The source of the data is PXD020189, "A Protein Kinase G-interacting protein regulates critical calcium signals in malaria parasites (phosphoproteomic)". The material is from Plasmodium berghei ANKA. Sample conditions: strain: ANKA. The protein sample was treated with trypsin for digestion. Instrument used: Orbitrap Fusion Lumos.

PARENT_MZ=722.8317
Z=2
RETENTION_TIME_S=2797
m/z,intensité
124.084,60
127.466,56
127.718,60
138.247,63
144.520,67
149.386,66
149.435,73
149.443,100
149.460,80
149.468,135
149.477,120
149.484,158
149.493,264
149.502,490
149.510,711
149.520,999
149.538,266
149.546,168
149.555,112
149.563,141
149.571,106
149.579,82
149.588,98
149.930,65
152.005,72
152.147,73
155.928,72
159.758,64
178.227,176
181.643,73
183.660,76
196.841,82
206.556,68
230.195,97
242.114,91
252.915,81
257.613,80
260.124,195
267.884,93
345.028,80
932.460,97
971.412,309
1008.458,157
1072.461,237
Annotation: 971.412 y7; 1072.461 y8 +T; 260.124 b3 +TGT; 1008.458 y8-CH4SO; 242.114 b3-H2O
Candidates, best first:
* TGTLTC[Carbamidomethyl]NVM[Oxidation]EFR - 0.90
Elemental formula: C59H97N17O21S2; Mass error: +0.1 ppm; Intensity explained: 15%; Cleavages seen: 3 of 11; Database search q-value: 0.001; Protein match: Phospholipid-transporting ATPase (PBANKA_1434800, A0A509AQN4); Position in protein: 609-620; Measured neutral mass: 1443.649 Da